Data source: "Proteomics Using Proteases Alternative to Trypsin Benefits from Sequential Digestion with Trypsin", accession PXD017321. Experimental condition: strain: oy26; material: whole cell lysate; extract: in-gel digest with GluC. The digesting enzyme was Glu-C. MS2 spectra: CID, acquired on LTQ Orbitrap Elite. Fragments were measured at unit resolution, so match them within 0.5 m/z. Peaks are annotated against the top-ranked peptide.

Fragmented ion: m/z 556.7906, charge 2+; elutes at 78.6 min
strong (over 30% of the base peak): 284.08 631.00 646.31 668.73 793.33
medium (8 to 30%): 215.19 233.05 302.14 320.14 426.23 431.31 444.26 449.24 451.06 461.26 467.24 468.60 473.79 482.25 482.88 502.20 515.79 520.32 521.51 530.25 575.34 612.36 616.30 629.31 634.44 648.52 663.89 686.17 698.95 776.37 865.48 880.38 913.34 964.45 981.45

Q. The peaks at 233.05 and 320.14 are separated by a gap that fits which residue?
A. They sit 87.09 apart, and that matches serine (S) (residue mass 87.03).

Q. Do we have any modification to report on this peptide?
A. No reportable modification.

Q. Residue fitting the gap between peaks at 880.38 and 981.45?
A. Gap of 101.07 observed, consistent with residue mass 101.05 for threonine (T).

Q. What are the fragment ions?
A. {"233.05": "y2", "320.14": "y3", "467.24": "y4", "913.34": "y8", "521.51": "y9^2+", "461.26": "b4", "575.34": "b5", "646.31": "b6", "793.33": "b7", "880.38": "b8", "981.45": "b9", "302.14": "y3-18", "449.24": "y4-18", "444.26": "b4-17", "629.31": "b6-17", "776.37": "b7-17", "964.45": "b9-17"}

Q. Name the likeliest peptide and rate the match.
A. AKNFNAFSTL, 0.99

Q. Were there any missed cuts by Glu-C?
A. None.